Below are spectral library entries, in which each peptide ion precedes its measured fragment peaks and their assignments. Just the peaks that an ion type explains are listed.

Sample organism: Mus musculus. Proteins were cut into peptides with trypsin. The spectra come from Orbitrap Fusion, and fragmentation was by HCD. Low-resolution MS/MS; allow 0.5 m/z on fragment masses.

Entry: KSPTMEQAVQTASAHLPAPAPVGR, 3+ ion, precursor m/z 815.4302
175.09	5	y1
199.13	5	b2-NH3
214.09	3	y2-H2O
216.13	6	b2
414.32	3	b4
428.30	4	y4
596.45	12	y6
680.51	6	b13²⁺
744.09	33	y22³⁺
764.48	100	y8
765.49	43	y8+i
784.59	45	b15²⁺
841.16	32	b16²⁺
877.50	13	y9
950.74	11	y19²⁺
1014.59	8	y10
1015.78	9	y20²⁺
1115.26	17	y22²⁺
1158.84	8	y23²⁺
1272.48	3	b12
1430.68	4	b14
Posterior probability: 99%

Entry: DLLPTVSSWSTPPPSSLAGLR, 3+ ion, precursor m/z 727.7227
159.12	13	W immonium
175.12	7	y1
201.13	46	a2
229.13	54	b2
342.21	13	b3
345.34	4	y3
400.89	13	y8²⁺
449.44	52	y9²⁺
497.98	100	y10²⁺
616.48	7	y6
621.35	10	b6-H2O
800.42	36	y8
801.51	16	y8+i
897.57	39	y9
898.51	18	y9+i
920.48	9	y18²⁺
976.54	9	y10-H2O
994.59	77	y10
995.57	40	y10+i
1095.64	9	y11
1096.68	7	y11+i
1182.63	14	y12
1183.65	7	y12+i
Posterior probability: 99%

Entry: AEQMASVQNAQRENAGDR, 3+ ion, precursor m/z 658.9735
173.07	20	a2
175.11	10	y1
201.06	17	b2
301.08	4	a3
329.07	24	b3
347.34	3	y3
460.18	7	b4
473.23	4	y8²⁺
515.91	5	b10²⁺
565.89	11	y10²⁺
586.51	50	y16-H2O³⁺
629.77	14	y11²⁺
679.58	17	y12²⁺
723.03	80	y13²⁺
749.80	9	y14-NH3²⁺ or y14-H2O²⁺
758.57	100	y14²⁺
824.01	86	y15²⁺
888.09	45	y16²⁺
Posterior probability: 99%

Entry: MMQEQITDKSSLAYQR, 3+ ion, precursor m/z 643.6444
175.13	37	y1
235.13	59	a2
303.24	42	y2
391.27	17	b3
466.27	21	y3
537.40	38	y4
584.90	30	y10²⁺
631.38	100	b11-H2O²⁺ or b5-NH3
637.66	64	precursor-H2O³⁺
641.37	33	y11²⁺
770.12	62	y13²⁺
824.54	58	y7
834.17	88	y14²⁺
844.46	44	b7-H2O
899.65	65	y15²⁺
1067.49	24	y9
1068.50	13	y9+i
1105.66	5	b9
1168.59	23	y10
1169.63	16	y10+i
1281.65	7	y11
1282.72	6	y11+i
Posterior probability: 99%

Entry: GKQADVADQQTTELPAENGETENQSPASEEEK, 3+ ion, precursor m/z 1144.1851
129.06	8	y1-H2O
147.00	7	y1
258.19	6	y2-H2O
276.04	9	y2
387.11	11	y3-H2O
405.18	7	y3
534.27	10	y4
582.23	7	b6-NH3
599.20	8	b6
621.16	12	y5
670.22	16	b7
743.48	16	b14²⁺
785.46	9	b8
789.30	53	y7
876.35	17	y8
880.36	14	y16-H2O²⁺
949.38	12	b18²⁺
973.56	100	y18²⁺
1030.43	35	y19²⁺
1118.45	25	y10
1278.50	9	b24²⁺
1372.69	13	b13
1373.67	6	b13+i
1485.76	12	b14
1486.63	7	b14+i
Posterior probability: 99%